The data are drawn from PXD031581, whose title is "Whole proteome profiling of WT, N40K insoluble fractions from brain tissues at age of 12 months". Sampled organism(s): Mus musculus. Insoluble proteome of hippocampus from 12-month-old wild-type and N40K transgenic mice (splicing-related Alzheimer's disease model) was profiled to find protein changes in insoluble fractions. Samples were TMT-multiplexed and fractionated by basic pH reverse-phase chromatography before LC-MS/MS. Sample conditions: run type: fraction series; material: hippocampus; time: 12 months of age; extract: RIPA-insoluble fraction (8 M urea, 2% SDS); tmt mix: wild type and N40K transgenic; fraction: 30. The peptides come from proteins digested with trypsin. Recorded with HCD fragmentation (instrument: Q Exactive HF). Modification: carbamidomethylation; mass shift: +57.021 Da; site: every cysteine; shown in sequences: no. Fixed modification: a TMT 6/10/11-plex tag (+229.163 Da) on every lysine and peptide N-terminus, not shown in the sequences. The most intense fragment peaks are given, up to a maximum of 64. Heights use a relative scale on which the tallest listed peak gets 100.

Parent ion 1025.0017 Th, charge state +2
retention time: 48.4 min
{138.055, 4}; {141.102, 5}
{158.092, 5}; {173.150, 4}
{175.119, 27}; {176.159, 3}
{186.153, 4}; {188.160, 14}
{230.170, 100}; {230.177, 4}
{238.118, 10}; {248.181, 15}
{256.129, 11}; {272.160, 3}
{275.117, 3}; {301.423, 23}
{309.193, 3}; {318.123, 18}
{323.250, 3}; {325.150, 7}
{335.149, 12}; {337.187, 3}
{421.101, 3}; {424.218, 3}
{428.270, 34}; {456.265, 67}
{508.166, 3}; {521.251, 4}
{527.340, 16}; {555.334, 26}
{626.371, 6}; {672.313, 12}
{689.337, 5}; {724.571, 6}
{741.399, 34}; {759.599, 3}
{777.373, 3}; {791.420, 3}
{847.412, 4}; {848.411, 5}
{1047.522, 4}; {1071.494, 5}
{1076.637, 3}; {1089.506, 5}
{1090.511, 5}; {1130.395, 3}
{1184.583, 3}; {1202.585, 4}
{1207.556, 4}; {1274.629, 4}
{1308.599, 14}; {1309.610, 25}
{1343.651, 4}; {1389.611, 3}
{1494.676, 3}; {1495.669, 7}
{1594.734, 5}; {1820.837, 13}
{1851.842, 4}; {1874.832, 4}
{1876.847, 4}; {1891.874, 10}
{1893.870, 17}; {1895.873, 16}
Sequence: PEVADTCSLASPASVCR
Est. probability: 99%
Cleavages seen: 12 of 16
Precursor neutral mass: 2047.989 Da
Residues whose order the peaks leave open: P1-E2, A10-S11, P12-A13, S14-V15
Matched peaks:
175.119: y1
335.149: y2
521.251: y4
689.337: y6
847.412: y8
1047.522: y10
1207.556: y11
1308.599: y12
1494.676: y14
456.265: b2
555.334: b3
626.371: b4
741.399: b5
1089.506: b8
1202.585: b9
158.092: y1-NH3
318.123: y2-NH3
672.313: y6-NH3
1071.494: b8-H2O
1184.583: b9-H2O
428.270: a2
527.340: a3
238.118: ASP-H2O internal
256.129: ASP internal
272.160: SLA internal
230.170: cleaved tag
1090.511: b8 M+1